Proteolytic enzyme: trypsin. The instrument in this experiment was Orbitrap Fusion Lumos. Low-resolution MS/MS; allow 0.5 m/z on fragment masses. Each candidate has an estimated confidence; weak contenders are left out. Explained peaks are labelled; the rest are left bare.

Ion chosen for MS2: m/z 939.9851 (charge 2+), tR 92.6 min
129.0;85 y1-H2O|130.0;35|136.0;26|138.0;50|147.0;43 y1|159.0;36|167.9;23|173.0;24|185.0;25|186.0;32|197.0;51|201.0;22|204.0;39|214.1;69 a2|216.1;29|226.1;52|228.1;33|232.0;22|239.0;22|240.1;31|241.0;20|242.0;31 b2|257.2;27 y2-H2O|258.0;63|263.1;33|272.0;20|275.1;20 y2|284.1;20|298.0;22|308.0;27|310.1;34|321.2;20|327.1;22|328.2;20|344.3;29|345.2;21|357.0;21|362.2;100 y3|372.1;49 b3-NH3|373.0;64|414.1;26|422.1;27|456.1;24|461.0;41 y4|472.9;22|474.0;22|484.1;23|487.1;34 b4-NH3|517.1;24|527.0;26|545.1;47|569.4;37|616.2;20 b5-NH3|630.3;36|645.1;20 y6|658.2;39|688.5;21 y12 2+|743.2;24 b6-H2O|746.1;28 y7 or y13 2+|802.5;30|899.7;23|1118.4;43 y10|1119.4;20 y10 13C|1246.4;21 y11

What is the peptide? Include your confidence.
QLM(ox)DEKPQFTALVSQK
Est. probability: 0.99